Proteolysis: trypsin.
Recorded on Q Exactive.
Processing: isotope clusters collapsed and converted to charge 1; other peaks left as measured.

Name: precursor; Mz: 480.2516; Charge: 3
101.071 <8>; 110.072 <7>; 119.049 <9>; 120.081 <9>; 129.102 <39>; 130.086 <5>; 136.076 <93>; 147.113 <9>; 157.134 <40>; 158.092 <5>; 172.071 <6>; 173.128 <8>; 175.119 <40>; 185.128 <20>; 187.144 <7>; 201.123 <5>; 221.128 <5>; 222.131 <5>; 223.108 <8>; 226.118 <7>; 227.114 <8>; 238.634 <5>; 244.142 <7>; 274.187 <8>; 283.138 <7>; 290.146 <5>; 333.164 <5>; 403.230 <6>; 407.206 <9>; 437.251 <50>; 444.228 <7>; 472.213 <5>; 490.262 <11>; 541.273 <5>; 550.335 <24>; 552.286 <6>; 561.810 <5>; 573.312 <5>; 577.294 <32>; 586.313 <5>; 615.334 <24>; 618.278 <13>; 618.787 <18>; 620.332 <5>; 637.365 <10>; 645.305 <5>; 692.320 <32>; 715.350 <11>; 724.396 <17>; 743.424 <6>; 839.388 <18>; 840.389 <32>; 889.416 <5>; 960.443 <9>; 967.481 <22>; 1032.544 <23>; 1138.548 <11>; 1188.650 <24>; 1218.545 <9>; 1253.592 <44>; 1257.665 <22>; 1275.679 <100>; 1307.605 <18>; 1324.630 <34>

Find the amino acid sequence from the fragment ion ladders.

For precursor m/z 480.2516 and charge 3+: neutral mass 1437.733 Da.

Reading the y ions from the C-terminus, with water plus a proton (19.018) as the start:
y1 175.119: +156.101 = R
y2 274.187: +99.068 = V
y3 437.251: +163.064 = Y
y4 550.335: +113.084 = L/I
y5 637.365: +87.030 = S
y6 724.396: +87.031 = S
y? 1032.544: +308.148 = a gap (residues unknown)
y? 1188.650: +156.106 = R
y? 1275.679: +87.029 = S
What remains between the final y ion and the whole peptide (MH+)? 163.06 = Y

Starting from a proton (1.007), the b series reads from the N-terminus:
b? 407.206: +406.199 = a gap (residues unknown)
b? 715.350: +308.144 = a gap (residues unknown)
b? 889.416: +174.066 = a gap consistent with S + S

Result: YSR{308.144}SSLYVR, incomplete where a mass is shown. L stands for leucine or isoleucine, which have the same mass.

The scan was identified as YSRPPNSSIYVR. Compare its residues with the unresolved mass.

- PPN: calculated 308.148, observed 308.144
The peptide's calculated mass is 1437.736 Da.

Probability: 99%
Fragment annotation:
1275.68 → y11
136.08 → Imm-Y
437.25 → y3
175.12 → y1
550.34 → y4
1188.65 → y10
1032.54 → y9
1257.67 → y11-H2O
724.40 → y6
715.35 → b6
637.37 → y5
407.21 → b3
173.13 → internal SI-CO
274.19 → y2
223.11 → a2
244.14 → internal SR
158.09 → y1-NH3
889.42 → b8
201.12 → internal SI
586.31 → y10-NH3++